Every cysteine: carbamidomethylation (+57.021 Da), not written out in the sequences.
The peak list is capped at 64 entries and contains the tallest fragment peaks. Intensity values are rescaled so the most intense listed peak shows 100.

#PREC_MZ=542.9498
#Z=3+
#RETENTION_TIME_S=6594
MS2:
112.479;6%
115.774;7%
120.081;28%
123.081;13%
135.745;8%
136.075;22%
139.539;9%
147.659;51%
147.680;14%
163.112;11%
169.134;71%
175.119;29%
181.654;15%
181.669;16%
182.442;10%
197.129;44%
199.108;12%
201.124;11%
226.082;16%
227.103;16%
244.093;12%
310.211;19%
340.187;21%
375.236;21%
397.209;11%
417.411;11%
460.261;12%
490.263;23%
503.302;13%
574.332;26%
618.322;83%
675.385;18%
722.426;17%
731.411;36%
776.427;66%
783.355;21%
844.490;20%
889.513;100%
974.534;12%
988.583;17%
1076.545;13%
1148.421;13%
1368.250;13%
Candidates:
  NEPELAELLQDSLR, 0.99
Molecular formula: C69H115N19O26
Precursor error: +0.9 ppm
Intensity explained: 28%
Bond coverage: 7 of 13
Protein match: HTH-type transcriptional regulator Mce2R (mce2R, P9WMG5)
Position in protein: 123-136
Taxon: Mycobacterium tuberculosis
Residues the ladder does not order: N1-E2, P3-E7, S12-L13
Peak identities: 175.12 is y1, 226.08 is b2-H2O, 244.09 is b2, 340.19 is internal PEL, 375.24 is y3, 490.26 is y4, 618.32 is y5, 731.41 is y6, 783.36 is b7, 844.49 is y7

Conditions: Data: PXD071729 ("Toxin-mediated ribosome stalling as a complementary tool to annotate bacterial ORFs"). The sample was prepared from Mycobacterium tuberculosis H37Rv. Enzyme: trypsin. The peptides were measured on Orbitrap Eclipse.